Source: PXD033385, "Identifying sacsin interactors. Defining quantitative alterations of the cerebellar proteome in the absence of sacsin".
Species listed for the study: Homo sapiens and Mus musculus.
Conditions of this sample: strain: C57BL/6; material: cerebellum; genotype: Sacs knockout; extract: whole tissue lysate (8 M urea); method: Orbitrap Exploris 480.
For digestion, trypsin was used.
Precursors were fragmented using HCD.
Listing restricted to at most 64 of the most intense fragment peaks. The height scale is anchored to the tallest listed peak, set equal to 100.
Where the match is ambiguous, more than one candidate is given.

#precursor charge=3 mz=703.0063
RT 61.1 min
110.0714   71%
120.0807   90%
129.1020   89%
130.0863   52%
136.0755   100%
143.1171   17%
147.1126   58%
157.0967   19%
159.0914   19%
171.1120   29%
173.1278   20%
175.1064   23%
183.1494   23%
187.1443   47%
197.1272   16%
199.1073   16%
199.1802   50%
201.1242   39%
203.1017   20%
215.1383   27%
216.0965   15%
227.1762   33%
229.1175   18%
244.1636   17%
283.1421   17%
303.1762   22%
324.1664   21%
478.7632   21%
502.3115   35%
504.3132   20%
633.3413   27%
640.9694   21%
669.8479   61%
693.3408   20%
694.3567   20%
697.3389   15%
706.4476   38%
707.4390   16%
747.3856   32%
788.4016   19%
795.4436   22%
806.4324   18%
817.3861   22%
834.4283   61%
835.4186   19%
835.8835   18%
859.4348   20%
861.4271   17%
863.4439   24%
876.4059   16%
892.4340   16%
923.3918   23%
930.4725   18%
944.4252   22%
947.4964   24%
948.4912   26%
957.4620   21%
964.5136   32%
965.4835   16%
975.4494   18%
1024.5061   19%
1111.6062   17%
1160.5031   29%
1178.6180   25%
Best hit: VSHLEQCFSELSNMAAGRK
Conf.: confident, 99%
Elemental formula: C88H143N27O29S2; Explained intensity: 41%; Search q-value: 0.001; Protein: Spectrin beta chain, erythrocytic (Sptb, P15508); Location: 604-622; Species: Mus musculus; Order taken from the database: V1-S2, E5-Q6, C7-F8, S9-E10, A15-R18
Identified fragments:
imm(F) 120.08
y(1)-H2O 129.10
imm(H) 110.07
y(8) 834.43
y(1) 147.11
y(1)-NH3 130.09
y(5) 502.31
y(7) 747.39
b(10) 1160.50
y(6) 633.34
y(9) M+1 948.49
y(9) 947.50
y(8)-NH3 817.39
b(8) 944.43
b(3) 324.17
y(17)+++ 640.97
b(6) 694.36
y(15)++ 835.88
y(9)-NH3 930.47
y(16)++ 892.43
prec-NH3+++ 697.34